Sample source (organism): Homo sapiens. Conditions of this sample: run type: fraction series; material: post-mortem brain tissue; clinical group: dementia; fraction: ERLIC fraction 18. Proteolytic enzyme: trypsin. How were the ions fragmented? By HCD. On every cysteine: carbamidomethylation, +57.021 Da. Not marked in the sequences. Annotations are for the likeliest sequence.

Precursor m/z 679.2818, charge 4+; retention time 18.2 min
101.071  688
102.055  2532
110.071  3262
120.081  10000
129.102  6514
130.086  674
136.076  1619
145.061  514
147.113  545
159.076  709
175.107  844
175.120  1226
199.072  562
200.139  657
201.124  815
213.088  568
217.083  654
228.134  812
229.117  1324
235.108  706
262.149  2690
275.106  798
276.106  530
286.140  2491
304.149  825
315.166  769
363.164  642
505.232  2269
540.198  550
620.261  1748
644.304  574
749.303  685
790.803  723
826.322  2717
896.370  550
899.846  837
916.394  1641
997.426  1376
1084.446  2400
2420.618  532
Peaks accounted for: y1 at 175.120, y2 at 262.149, y4 at 505.232, y5 at 620.261, y6 at 749.303, y7 at 896.370, y8 at 997.426, y9 at 1084.446, y13²⁺ at 790.803, y14²⁺ at 826.322, y15²⁺ at 899.846, b2 at 200.139, b3 at 315.166, b9 at 916.394, int. GS at 145.061, int. SE-H2O at 199.072, int. SE at 217.083, Imm-E at 102.055, Imm-H at 110.071, Imm-F at 120.081
Possible peptides:
#1 AKDVGSENDFADDEHSTFEDNESR - 99%
Precursor mass error: -1.1 ppm
Intensity explained: 62%
From protein: Sodium channel protein type 1 subunit alpha (SCN1A, P35498)
Position in protein: 581-604
Neutral mass: 2713.098 Da
Residues the ladder does not order: A1-K2, V4-D9, D12-H15, N21-E22